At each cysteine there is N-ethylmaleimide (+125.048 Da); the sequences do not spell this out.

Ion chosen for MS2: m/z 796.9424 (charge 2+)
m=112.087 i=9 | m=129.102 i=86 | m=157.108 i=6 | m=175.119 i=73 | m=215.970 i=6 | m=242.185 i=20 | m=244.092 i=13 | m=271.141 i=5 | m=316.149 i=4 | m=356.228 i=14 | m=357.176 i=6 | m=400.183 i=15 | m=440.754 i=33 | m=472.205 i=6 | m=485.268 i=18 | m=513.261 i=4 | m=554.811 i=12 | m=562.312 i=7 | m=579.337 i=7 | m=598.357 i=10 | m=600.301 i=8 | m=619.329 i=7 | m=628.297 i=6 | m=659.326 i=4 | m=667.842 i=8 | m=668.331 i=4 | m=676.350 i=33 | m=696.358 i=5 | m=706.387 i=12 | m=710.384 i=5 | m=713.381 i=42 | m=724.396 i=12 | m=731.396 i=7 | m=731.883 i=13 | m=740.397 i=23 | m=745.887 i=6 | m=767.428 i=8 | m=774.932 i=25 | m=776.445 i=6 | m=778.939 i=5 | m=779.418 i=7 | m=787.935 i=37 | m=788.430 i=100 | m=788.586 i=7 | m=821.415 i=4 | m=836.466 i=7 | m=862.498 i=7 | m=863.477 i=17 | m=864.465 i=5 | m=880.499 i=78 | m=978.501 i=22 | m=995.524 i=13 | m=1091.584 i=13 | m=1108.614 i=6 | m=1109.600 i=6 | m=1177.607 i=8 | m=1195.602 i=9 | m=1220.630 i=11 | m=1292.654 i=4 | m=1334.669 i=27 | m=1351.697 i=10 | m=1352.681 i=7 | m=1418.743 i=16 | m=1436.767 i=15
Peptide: IKNEIDSTLTFRR [99%]
PTMs: none
Chemical formula: C69H117N21O22
Theoretical neutral mass: 1591.8682 Da
Precursor error: +1.3 ppm
Fragment assignments:
175.119 y1 +R
579.337 y4 +TFR
880.499 y7 +STL
440.754 y7^2
995.524 y8 +D
1108.614 y9 +I
554.811 y9^2
619.329 y10^2 +E
1351.697 y11 +N
676.350 y11^2
740.397 y12^2 +K
242.185 b2 +IK
356.228 b3 +N
485.268 b4 +E
598.357 b5 +I
713.381 b6 +D
1418.743 b12
157.108 y1-18
562.312 y4-17
776.445 y6-17
862.498 y7-18
863.477 y7-17
978.501 y8-17
1091.584 y9-17
1220.630 y10-17
1334.669 y11-17
667.842 y11-17^2
731.396 y12-18^2
731.883 y12-17^2
696.358 b6-17
787.935 prec-18^2
788.430 prec-17^2
244.092 int. NE
316.149 int. IDS
357.176 int. NEI
472.205 int. NEID
112.087 imm(R-17)

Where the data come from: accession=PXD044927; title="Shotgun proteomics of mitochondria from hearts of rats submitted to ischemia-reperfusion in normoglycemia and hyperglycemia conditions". Sampled organism(s): Rattus norvegicus. Sample conditions: material: cardiac mitochondria; treatment: ex vivo ischemia-reperfusion; medium: hyperglycemic Krebs-Henseleit buffer. Enzyme: trypsin. Recorded on Q Exactive HF.